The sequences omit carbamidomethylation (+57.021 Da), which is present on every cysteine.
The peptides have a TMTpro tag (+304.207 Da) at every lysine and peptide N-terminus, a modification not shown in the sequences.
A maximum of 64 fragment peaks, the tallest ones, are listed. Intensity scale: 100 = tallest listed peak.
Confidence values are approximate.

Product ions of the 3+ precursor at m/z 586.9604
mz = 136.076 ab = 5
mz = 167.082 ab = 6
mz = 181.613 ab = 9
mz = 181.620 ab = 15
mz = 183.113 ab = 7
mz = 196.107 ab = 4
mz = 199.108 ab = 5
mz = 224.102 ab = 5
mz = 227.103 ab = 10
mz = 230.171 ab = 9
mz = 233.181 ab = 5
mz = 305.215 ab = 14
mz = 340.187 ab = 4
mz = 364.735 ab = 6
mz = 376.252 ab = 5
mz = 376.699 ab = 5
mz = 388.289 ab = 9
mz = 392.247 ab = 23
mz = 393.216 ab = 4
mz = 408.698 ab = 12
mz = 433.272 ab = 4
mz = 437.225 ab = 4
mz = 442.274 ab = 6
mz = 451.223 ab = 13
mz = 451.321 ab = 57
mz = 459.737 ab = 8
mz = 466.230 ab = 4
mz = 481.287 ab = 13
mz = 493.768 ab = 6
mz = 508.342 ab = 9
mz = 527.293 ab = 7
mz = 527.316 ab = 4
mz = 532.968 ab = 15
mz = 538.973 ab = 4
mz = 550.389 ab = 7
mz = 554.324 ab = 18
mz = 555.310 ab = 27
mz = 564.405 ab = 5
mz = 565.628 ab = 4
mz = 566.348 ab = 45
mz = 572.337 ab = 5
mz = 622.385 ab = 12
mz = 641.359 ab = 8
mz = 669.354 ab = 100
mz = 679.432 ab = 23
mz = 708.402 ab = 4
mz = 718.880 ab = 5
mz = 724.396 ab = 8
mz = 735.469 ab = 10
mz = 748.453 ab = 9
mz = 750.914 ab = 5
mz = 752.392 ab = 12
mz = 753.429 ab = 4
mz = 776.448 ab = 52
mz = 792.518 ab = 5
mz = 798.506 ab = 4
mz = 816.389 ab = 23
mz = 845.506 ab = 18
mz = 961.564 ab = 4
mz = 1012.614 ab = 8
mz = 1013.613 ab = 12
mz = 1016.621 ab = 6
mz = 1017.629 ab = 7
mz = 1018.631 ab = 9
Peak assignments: 451.321 (y1), 566.348 (y2), 679.432 (y3), 392.247 (b1), 555.310 (b2), 669.354 (b3), 816.389 (b4), 748.453 (y4-H3PO4), 845.506 (y5-H3PO4), 752.392 (b4-CH4SO), 527.316 (a2), 641.359 (a3), 565.628 (precursor-CH4SO(3+)), 136.076 (Y immonium), 305.215 (tag ion)
Leading candidate: SYNM[+15.9949]PS[+79.9663]LDK
Posterior probability: 0.99
Not ruled out: none found
PTMs: oxidation on M4 and phosphorylation on S6 | Theoretical neutral mass: 1757.8556 Da | Error: +2.1 ppm | Share of listed intensity explained: 48% | Bond coverage: 7 of 8 | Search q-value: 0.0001 | From protein: Melanoma inhibitory activity protein 2 (Mia2, Q91ZV0) | Species: Mus musculus | Precursor neutral mass: 1757.859 Da | Stretches of unproven order: P5-S6

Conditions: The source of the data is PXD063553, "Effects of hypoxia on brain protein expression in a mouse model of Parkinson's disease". The material is from Mus musculus. Recorded for this sample: strain: C57BL/6J; material: substantia nigra; extract: phosphopeptide enrichment (Fe-NTA); method: TMTpro multiplex, Orbitrap LC-MS/MS; mixed conditions: alpha-synuclein monomer or preformed fibril injection, normoxia (21% oxygen) or hypoxia (11% oxygen). Protease: trypsin. Which fragmentation method? HCD.